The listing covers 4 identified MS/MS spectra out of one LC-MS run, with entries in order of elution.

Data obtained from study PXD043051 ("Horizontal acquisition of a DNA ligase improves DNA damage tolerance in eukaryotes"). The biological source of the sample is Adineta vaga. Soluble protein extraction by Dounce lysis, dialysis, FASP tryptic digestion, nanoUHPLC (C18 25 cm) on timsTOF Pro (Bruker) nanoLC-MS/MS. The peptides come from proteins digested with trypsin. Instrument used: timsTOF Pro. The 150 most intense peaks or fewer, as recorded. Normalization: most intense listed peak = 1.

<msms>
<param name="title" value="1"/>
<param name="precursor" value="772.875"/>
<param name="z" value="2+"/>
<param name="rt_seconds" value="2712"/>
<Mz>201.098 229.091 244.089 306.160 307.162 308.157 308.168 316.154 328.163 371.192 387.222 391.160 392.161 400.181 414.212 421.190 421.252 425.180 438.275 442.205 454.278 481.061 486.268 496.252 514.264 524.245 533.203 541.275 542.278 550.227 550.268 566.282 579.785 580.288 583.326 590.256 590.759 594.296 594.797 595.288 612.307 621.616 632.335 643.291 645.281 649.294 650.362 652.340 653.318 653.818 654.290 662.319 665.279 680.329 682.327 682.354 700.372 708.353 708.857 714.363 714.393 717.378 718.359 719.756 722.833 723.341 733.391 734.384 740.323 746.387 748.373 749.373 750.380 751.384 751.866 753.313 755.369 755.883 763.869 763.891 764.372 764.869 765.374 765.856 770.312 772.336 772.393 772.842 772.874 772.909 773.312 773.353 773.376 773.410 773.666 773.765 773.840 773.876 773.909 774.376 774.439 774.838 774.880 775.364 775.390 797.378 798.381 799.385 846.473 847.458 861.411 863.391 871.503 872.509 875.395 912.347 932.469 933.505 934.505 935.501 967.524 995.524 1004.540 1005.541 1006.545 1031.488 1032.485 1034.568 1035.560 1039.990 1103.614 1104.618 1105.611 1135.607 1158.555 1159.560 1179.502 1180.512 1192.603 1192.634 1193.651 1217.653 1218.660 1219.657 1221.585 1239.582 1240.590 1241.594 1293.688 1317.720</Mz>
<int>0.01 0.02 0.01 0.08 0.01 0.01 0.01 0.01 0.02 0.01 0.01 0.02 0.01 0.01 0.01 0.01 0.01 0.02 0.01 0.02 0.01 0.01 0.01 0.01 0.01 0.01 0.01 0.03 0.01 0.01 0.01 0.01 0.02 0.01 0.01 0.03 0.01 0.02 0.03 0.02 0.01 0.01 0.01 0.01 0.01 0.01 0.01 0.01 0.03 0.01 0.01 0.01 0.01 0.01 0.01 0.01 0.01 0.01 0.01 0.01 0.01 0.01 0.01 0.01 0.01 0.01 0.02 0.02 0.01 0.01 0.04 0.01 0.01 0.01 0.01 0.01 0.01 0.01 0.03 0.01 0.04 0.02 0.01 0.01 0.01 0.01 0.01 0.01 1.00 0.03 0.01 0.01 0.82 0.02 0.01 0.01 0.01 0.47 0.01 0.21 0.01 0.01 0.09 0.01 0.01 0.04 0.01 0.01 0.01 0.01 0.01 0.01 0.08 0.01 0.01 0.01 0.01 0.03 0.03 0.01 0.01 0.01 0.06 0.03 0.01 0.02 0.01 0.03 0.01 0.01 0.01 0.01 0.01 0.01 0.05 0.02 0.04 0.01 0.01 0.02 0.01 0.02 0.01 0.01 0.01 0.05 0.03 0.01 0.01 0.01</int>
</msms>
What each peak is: y2 +MR (306.160), y3 +D (421.190), y4 +E (550.227), y5 +V (649.294), y6 +V (748.373), y7 +D (863.391), y9 +PA (1031.488), y10++ +R (594.296), y12++ +LD (708.353), b4 (514.264), b6 +PA (682.354), b7 +D (797.378), b9 +VV (995.524), b11 +ED (1239.582), y4-NH3 (533.203), y11-NH3++ (643.291), b4-H2O (496.252), b11-H2O (1221.585), a4 (486.268), a9 (967.524), precursor-H2O++ (763.869), precursor-NH3++ (764.372), precursor++ (772.874), y2 iso1 (307.162), y10++ iso1 (594.797), y6 iso1 (749.373), y6 iso2 (750.380), y6 iso3 (751.384), precursor-NH3++ iso1 (764.869), precursor-NH3++ iso2 (765.374), b7 iso1 (798.381), b7 iso2 (799.385), y9 iso1 (1032.485), b11 iso1 (1240.590), b11 iso2 (1241.594)
Proposed peptides:
1. ELDRPADVVEDMR, 99%
Theoretical neutral mass: 1543.7301 Da
Neutral mass: 1543.735 Da

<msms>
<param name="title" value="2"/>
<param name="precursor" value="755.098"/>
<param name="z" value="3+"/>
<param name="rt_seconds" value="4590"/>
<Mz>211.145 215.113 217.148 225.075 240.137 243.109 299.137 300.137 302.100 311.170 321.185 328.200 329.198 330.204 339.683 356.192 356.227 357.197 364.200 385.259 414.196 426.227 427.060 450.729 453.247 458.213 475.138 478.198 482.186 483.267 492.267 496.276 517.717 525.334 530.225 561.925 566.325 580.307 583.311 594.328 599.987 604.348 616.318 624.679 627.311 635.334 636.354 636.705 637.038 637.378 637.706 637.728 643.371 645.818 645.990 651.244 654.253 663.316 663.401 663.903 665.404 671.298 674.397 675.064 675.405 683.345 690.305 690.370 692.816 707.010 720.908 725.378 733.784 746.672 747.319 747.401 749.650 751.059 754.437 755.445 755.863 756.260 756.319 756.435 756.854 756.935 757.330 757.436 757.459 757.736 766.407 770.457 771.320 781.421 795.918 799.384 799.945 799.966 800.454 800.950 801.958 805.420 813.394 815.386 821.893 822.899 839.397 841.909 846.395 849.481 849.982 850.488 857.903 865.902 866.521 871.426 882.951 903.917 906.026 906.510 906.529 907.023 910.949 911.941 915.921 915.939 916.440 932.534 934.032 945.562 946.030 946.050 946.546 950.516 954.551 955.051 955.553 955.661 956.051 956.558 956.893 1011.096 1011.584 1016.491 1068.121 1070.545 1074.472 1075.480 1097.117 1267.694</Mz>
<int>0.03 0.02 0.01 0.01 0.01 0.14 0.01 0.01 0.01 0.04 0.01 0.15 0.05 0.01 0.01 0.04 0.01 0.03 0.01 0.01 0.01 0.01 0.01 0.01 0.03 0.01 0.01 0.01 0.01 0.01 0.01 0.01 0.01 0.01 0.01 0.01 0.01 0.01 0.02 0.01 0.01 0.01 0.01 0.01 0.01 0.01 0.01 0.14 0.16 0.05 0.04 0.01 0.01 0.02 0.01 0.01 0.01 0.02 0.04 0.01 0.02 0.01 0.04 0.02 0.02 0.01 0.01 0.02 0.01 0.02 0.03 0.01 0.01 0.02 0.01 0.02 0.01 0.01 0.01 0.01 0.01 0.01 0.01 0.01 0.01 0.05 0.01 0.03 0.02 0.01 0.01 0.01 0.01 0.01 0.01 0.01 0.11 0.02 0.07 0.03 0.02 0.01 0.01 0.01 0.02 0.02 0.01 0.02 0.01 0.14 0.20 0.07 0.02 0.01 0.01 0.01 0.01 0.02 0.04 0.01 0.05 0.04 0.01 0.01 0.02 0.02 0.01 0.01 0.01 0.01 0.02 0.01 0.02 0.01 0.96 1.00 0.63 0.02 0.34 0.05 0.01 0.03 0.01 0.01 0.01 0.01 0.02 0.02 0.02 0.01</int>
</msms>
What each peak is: y6 (770.457), y11++ (663.401), y12++ +D (720.908), y14++ +SA (799.945), y15++ +V (849.481), y16++ +I (906.026), y17++ +P (954.551), y18++ +I (1011.096), y18+++ (674.397), y19++ +N (1068.121), b3 +AGN (243.109), b4 +I (356.192), b5 +P (453.247), b6 +I (566.325), b7 +V (665.404), y7-NH3 (866.521), y17-H2O++ (945.562), y17-NH3++ (946.030), a3 (215.113), a4 (328.200), int IP (211.145), int PIVSAD (583.311), y11++ iso1 (663.903), y15++ iso1 (849.982), y15++ iso2 (850.488), y16++ iso1 (906.529), y16++ iso2 (907.023), y17++ iso1 (955.051), y17++ iso2 (955.553), y17++ iso3 (956.051)
Proposed peptides:
1. AGNIPIVSADSELLLQTPIRR, 90%
Theoretical neutral mass: 2262.2696 Da
Neutral mass: 2262.272 Da

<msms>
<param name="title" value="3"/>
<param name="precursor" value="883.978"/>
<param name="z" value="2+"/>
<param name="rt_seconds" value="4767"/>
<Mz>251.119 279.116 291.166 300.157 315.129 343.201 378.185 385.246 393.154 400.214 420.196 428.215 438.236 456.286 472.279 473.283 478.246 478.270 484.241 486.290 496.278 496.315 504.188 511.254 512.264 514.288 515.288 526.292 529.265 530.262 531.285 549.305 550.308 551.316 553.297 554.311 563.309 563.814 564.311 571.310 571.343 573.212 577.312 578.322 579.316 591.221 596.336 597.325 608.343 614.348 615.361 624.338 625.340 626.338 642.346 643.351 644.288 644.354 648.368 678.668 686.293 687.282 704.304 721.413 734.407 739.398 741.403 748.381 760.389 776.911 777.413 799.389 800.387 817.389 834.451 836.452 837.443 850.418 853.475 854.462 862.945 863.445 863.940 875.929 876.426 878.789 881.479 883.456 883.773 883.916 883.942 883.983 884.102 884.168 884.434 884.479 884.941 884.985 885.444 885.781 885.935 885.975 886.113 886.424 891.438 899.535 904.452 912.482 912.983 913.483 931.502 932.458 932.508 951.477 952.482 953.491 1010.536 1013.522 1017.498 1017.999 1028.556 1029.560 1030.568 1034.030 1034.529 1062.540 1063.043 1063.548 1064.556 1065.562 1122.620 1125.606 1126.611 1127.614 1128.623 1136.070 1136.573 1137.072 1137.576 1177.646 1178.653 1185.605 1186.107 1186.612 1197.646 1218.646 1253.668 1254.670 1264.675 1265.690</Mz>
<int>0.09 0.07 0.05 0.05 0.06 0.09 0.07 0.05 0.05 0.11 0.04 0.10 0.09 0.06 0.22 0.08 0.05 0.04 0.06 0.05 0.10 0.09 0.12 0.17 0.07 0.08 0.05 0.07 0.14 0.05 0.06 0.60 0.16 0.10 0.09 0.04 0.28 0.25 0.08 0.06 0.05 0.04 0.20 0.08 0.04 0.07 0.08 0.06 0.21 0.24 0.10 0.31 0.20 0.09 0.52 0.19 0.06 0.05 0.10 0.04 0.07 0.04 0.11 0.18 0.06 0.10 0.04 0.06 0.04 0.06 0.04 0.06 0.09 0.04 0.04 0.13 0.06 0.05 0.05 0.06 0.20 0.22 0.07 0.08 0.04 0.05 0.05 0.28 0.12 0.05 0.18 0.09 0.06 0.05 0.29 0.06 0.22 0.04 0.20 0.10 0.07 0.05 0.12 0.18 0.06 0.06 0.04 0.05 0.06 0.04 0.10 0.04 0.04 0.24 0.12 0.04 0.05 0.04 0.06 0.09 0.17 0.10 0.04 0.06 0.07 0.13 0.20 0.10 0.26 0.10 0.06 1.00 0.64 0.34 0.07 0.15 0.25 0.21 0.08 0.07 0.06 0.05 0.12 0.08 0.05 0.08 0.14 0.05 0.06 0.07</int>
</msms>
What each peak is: y5 (549.305), y6 +V (648.368), y7 +W (834.451), y8 +P (931.502), y9 +P (1028.556), y10 +P (1125.606), y10++ (563.309), y12 +GA (1253.668), y15++ +IGE (776.911), b4 (385.246), b5 +E (514.288), b6 +G (571.310), b7 +A (642.346), b8 +P (739.398), b9 +P (836.452), b12 +PWV (1218.646), b5-H2O (496.278), b6-H2O (553.297), b7-H2O (624.338), a5 (486.290), a7 (614.348), precursor++ (883.983), int IGE (300.157), int GEGA (315.129), int PPPW (478.246), int PPPWV (577.312), b5 iso1 (515.288), y5 iso1 (550.308), y5 iso2 (551.316), y10++ iso1 (563.814), y10++ iso2 (564.311), b7-H2O iso1 (625.340), b7-H2O iso2 (626.338), b7 iso1 (643.351), b7 iso2 (644.354), y15++ iso1 (777.413), y8 iso1 (932.508), y9 iso1 (1029.560), y9 iso2 (1030.568), y10 iso1 (1126.611), y10 iso2 (1127.614), y10 iso3 (1128.623), y12 iso1 (1254.670)
Proposed peptides:
1. TLIGEGAPPPWVPFGTK, 99%
Theoretical neutral mass: 1765.9403 Da
Neutral mass: 1765.941 Da
Likely also present: NGVQNMLQFYVPEVK, charge 2, m/z 883.45; its peaks: y4 (472.279), y5 (571.343), y6 (734.407), y7 (881.479), y9 (1122.620)

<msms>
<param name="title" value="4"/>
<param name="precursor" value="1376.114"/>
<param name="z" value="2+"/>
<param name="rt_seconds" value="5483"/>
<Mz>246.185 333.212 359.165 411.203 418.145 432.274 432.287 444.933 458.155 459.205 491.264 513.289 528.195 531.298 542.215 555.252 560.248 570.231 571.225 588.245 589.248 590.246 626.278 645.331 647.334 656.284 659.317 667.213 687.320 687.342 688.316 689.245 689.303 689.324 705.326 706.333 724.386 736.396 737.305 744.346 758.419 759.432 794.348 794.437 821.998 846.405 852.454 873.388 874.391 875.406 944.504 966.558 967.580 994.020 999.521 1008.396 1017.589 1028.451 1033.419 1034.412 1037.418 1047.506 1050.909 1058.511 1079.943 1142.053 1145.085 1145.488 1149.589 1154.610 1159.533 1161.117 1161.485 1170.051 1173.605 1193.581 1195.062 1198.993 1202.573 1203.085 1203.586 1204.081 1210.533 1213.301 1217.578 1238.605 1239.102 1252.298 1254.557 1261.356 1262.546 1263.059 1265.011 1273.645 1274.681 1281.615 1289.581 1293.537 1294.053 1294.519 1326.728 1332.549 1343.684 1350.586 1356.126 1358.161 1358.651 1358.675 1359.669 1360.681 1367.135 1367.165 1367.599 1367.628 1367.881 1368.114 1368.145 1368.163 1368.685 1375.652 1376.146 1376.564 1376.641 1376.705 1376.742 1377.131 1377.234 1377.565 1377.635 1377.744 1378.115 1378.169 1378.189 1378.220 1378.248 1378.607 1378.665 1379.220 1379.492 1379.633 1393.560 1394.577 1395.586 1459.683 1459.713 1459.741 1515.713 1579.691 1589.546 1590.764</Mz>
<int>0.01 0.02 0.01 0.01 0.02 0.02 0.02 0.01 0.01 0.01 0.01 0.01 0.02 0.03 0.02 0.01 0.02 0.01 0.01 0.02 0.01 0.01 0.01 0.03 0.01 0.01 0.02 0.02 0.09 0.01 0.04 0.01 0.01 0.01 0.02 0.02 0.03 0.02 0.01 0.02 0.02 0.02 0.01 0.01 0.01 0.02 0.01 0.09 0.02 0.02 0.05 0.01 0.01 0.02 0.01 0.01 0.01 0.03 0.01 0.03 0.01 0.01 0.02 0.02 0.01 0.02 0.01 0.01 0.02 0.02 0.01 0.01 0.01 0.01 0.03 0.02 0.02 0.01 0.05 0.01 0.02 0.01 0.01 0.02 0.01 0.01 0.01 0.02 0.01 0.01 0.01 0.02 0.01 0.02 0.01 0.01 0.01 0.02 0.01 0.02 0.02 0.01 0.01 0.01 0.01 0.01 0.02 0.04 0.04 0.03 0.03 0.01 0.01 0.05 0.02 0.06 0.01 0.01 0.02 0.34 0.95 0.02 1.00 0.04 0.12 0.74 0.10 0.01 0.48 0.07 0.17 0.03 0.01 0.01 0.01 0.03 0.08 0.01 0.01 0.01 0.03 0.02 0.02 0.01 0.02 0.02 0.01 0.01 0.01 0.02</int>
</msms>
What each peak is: y2 +VK (246.185), y3 +S (333.212), y4 +V (432.287), y6 +EY (724.386), y7 +Q (852.454), y8 +F (999.521), y11 +PDF (1358.675), y12 +T (1459.713), y13 +M (1590.764), y20++ (1262.546), b4 (459.205), b5 +E (588.245), b6 +V (687.320), b7 +W (873.388), b8 +C(+57.02) (1033.419), b9 +Q (1161.485), b11 +MT (1393.560), b5-H2O (570.231), b5-NH3 (571.225), a5 (560.248), a6 (659.317), precursor-H2O++ (1367.135), precursor-NH3++ (1367.599), b5 iso1 (589.248), b7 iso1 (874.391), y11 iso1 (1359.669), y11 iso2 (1360.681), precursor-H2O++ iso1 (1367.628)
Proposed peptides:
1. VQC(+57.02)AEVWC(+57.02)QMTPDFFQEYVSVK, 99%
Theoretical neutral mass: 2750.2179 Da
Neutral mass: 2750.213 Da